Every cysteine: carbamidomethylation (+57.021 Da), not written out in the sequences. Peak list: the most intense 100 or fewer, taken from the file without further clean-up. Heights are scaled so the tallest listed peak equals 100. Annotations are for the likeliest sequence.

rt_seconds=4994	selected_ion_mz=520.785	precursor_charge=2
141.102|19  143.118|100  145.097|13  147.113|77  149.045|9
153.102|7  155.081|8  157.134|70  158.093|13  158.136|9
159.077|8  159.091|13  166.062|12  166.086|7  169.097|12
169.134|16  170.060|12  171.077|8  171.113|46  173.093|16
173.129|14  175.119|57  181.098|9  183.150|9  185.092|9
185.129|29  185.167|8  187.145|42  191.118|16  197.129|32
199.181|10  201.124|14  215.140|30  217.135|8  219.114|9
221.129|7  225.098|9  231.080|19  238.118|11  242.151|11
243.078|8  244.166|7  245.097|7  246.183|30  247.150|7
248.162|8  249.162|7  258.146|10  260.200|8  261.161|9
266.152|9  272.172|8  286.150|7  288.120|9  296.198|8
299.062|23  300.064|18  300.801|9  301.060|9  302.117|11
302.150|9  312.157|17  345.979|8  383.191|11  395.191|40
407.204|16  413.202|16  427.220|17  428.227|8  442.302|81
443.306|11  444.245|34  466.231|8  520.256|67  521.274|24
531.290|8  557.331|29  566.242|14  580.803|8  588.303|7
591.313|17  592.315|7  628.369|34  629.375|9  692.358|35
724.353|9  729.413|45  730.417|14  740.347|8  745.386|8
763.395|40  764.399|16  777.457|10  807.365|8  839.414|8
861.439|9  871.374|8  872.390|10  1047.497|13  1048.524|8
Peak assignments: y1 = 147.113, y2 = 246.183, y4 = 442.302, y5 = 557.331, y6 = 628.369, y7 = 729.413, b3 = 312.157, b4 = 413.202, b4-18 = 395.191, b5-18 = 466.231, a2 = 171.077, TAD internal = 288.120, PVV internal = 296.198, ADPV internal = 383.191, y4 13C = 443.306, y6 13C = 629.375, y7 13C = 730.417
Best candidate: [Gln->pyro-Glu]-QSLTADPVVK (confidence 0.99)
Molecular formula: C46H77N11O16; Calculated monoisotopic mass: 1039.5550 Da; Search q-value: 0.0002; Protein: Heat shock 70 kDa protein 4 (Hspa4, O88600); Position in protein: 755-764; Protein's organism: Rattus norvegicus; Observed mass: 1039.555 Da; Stretches of unproven order: Q1-L3, P7-V8

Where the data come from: The material is from Rattus norvegicus. Conditions of this sample: strain: Sprague-Dawley; material: liver; treatment: disulfiram; dose: 100 mg/kg body weight; medium: standard diet; time: 12 weeks. The peptides result from digestion with trypsin. Instrument used: Q Exactive. Fragmentation used: HCD.